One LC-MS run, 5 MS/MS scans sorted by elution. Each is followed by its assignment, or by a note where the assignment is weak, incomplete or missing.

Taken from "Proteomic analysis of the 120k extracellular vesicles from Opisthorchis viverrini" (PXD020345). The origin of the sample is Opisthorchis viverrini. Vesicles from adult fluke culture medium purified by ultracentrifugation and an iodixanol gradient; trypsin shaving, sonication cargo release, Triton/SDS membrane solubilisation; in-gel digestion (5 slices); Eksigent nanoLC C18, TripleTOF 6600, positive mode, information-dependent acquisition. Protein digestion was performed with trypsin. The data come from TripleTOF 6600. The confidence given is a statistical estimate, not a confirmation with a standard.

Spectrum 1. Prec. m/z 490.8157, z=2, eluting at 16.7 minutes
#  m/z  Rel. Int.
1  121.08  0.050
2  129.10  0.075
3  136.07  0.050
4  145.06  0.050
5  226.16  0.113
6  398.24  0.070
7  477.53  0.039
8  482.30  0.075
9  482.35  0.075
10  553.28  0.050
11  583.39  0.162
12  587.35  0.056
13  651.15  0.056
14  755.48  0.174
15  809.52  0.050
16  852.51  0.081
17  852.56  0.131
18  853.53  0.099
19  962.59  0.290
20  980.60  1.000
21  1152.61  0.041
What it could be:
  KPATPIVVR [moderate]
Labelled peaks: 583.39 y5, 755.48 y7 +AT, 852.51 y8 +P, 398.24 b4, 482.30 parent-NH3^2

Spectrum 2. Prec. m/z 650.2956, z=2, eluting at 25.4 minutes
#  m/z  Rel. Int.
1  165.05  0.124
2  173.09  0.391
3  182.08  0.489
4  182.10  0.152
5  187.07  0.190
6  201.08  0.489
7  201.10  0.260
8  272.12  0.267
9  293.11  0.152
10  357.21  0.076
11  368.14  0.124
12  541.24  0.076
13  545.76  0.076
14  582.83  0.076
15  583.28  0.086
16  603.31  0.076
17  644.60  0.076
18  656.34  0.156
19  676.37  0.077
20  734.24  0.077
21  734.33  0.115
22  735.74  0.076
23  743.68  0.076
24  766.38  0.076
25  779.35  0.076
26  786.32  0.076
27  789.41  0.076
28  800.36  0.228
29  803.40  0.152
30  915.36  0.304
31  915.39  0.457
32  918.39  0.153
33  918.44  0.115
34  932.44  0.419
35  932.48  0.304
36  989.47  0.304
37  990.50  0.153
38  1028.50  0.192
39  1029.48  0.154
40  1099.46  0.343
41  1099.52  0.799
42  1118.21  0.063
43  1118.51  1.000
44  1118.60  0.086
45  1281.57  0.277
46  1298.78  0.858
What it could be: not identified

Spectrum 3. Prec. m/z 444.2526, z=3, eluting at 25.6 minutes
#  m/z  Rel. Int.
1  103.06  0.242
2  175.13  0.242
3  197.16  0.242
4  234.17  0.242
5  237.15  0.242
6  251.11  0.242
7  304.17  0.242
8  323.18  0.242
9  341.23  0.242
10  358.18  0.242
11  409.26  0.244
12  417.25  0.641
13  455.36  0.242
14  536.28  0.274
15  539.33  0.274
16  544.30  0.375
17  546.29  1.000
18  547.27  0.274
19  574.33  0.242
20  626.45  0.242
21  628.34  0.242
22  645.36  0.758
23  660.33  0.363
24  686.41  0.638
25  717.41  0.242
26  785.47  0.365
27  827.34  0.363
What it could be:
  KLTITEVELER [weak]
Labelled peaks: 417.25 y3 +LER, 546.29 y4 +E, 645.36 y5 +V, 323.18 y5^2, 686.41 b6, 785.47 b7 +V, 628.34 y5-NH3, 536.28 y9-H2O^2

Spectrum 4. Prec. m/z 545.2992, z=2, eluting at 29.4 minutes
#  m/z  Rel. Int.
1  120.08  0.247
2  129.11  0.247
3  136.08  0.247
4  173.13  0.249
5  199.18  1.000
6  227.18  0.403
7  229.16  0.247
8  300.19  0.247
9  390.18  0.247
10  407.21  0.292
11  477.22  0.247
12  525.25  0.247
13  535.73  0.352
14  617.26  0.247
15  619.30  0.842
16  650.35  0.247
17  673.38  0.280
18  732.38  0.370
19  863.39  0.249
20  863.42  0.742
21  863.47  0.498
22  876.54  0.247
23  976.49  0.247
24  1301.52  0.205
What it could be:
  IIMLESDLR [moderate]
Labelled peaks: 619.30 y5, 732.38 y6 +L, 863.42 y7 +M, 976.49 y8 +I, 199.18 a2

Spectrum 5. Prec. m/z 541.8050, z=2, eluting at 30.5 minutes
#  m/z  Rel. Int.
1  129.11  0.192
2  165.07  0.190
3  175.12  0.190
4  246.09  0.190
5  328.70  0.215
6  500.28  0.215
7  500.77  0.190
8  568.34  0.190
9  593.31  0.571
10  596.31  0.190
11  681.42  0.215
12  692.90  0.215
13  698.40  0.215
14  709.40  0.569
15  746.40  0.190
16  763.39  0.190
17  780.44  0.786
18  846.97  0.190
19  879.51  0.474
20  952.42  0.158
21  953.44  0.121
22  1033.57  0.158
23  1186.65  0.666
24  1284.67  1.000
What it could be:
  GRPSTPIAQR [weak]
Labelled peaks: 596.31 b6, 709.40 b7 +I, 780.44 b8 +A